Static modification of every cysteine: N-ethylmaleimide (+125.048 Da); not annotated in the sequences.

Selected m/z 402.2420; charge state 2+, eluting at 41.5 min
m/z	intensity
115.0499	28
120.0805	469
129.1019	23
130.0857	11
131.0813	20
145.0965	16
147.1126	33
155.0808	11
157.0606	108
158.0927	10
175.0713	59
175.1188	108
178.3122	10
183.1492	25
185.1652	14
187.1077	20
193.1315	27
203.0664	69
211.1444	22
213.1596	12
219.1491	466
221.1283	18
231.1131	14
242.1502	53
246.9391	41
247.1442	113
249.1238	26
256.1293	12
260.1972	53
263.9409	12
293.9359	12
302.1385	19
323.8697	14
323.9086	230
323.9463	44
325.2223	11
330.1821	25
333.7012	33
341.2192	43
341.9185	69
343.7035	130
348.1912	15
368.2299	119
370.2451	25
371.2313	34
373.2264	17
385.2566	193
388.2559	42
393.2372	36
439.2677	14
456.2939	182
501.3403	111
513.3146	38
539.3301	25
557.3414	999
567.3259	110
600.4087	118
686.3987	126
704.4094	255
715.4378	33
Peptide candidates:
1. VFTAPIR (very high, 99%)
Share of listed intensity explained: 67%
Bond coverage: 5 of 6
Measured neutral mass: 802.469 Da
Stretches of unproven order: P5-I6
Assignments: 557.3414 [y5]; 120.0805 [Imm-F]; 219.1491 [a2]; 704.4094 [y6]; 385.2566 [y3]; 456.2939 [y4]; 343.7035 [y6-H2O^2+]; 686.3987 [y6-H2O]; 368.2299 [y3-NH3]; 247.1442 [b2]; 175.1188 [y1]; 393.2372 [precursor-H2O^2+]; 249.1238 [int. FT]; 539.3301 [y5-H2O]; 330.1821 [b3-H2O]; 183.1492 [int. PI-CO]; 211.1444 [int. PI]; 221.1283 [int. FT-CO]; 348.1912 [b3]; 231.1131 [int. FT-H2O]; 439.2677 [y4-NH3]; 158.0927 [y1-NH3]

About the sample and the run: The study covers Yarrowia lipolytica and Rhodotorula toruloides. Conditions of this sample: strain: IFO0880; material: cells; method: label-free data-dependent acquisition, Orbitrap Fusion Lumos. Digested with trypsin. Ion dissociation was performed by HCD.